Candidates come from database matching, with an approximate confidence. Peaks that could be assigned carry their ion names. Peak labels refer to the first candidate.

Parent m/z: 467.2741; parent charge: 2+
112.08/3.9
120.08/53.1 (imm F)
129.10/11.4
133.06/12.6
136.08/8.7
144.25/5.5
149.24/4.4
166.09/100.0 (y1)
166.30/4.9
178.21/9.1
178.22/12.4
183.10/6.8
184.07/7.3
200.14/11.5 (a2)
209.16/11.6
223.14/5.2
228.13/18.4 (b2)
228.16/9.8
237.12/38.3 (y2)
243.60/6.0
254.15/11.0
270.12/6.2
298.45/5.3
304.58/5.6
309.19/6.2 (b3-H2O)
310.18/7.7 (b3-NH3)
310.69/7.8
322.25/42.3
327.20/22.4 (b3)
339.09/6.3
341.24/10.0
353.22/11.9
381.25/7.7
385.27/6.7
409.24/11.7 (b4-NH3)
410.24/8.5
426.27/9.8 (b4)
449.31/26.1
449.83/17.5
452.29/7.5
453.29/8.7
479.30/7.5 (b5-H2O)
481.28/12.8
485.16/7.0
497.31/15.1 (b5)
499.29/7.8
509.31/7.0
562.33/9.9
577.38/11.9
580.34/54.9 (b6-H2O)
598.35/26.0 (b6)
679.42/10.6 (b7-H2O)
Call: QVVVATVAF
Certainty: confident, 99%
Competing matches: none
Mods: none; Matched intensity: 52%; Bonds covered: 7 of 8; Organism: Homo sapiens; Neutral mass: 932.534 Da; Stretches of unproven order: Q1-V2

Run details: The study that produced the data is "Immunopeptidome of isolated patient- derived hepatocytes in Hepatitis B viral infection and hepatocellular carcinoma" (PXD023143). The sample under study is from Homo sapiens. Sample conditions: extract: HLA-I bound peptides (immunoprecipitation). The peptides were not produced by a protease digestion step. Fragmentation: HCD; instrument: Orbitrap Fusion Lumos.